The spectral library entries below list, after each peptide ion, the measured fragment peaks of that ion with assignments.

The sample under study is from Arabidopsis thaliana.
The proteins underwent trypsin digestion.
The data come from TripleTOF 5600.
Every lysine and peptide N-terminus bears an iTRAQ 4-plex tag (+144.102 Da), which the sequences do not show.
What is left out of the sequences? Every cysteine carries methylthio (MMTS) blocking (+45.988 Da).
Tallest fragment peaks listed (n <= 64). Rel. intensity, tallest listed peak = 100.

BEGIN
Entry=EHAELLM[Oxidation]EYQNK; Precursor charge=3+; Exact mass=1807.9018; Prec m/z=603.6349
#Peak m/z  norm. int.  assignment
110.066  77
136.071  32
145.096  24
145.106  66
228.178  25
249.103  17
258.192  28
259.060  17
267.105  20
291.206  58
291.221  32
320.128  26
372.239  22
378.238  41
378.260  25
388.222  20
405.254  59  y2+
419.224  33
473.280  24
482.243  28  b3+
489.269  29
492.750  35  b7++
501.277  59
506.285  22
506.310  49
515.295  42
516.288  34  y3-NH3+
517.274  26
533.322  52  y3+
547.312  20
583.281  18
584.303  25
584.331  23
611.279  45
611.286  33  b4+
611.299  100
617.350  22
635.333  47
635.366  42
696.388  72  y4+
715.420  42
724.352  18
724.366  44
724.371  75  b5+
724.398  40
784.433  28
807.418  28  y5-H2O+
825.416  25  y5+
837.470  65  b6+
853.460  35
871.447  17
871.520  17
908.483  18
940.476  22
972.463  42  y6+
984.497  23  b7+
1020.472  25
1113.544  40  b8+
1113.582  21
1206.258  45
1206.707  25
1276.618  25  b9+
1304.596  17
1665.790  33
END
Reliability: near certain, 99%

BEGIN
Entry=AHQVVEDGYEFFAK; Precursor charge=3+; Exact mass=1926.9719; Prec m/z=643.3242
#Peak m/z  norm. int.  assignment
120.079  58  immonium F
136.070  23
226.116  18
227.076  27
249.110  23
268.145  18
291.193  18
291.216  100  y1+
340.211  18  b5++
353.197  23
362.253  76  y2+
363.250  13
370.233  23
402.229  14
404.250  23
481.267  91  b3+
509.307  27
509.334  23
510.318  18
535.317  19
580.307  27
580.353  52
610.341  18
636.800  18  b10++
637.311  50
656.390  70  y4+
679.403  28  b5+
756.402  14
767.471  14
785.450  16
808.450  15  b6+
903.459  14
906.456  9  b7-NH3+
914.542  9
929.511  9
935.543  9
953.986  9
956.593  18
963.481  9  b8-NH3+
980.499  15  b8+
981.504  23
990.482  9
994.481  9
1005.553  15
1091.483  9
1095.638  9
1115.563  18
1115.588  9
1120.531  9  y8+
1143.590  14
1154.659  9
1174.555  9
1227.807  14
1228.832  49
1272.640  14
1419.677  23  b11+
END
Reliability: near certain, 99%

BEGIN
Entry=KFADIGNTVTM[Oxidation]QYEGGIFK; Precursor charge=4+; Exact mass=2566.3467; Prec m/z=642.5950
#Peak m/z  norm. int.  assignment
101.068  17
110.070  14
120.076  39
136.068  72
145.105  23
163.120  16
198.081  16
201.135  20
249.084  14
291.212  85  y1+
291.225  25
293.111  18
348.236  18
375.737  22
417.304  21  b1+
436.269  16
438.263  22
438.286  100  y2+
438.315  22
461.319  21
491.308  18
551.372  18  y3+
559.317  45  b8-H2O++
563.385  18
568.329  37  b8++
591.969  17
592.311  20
595.349  20
606.344  14
608.386  26  y4+
609.361  20
635.409  20  b3+
645.408  21
645.419  22
659.374  35  b10-H2O++
665.388  19
665.410  94  y5+
665.430  64
691.892  23
741.385  23
741.911  22  b11++
748.443  21
750.416  20
750.429  53
750.442  65  b4+
750.488  28
764.489  18
793.442  15
794.432  31
794.455  53  y6+
794.476  48
805.944  40
806.427  17
915.513  25
920.561  29  b6+
957.518  26  y7+
957.591  16
1034.590  37  b7+
1034.606  28
1205.681  33
1310.687  22
1464.789  26  b11-H2O+
1551.890  42
2017.025  23  b16+
END
Reliability: near certain, 99%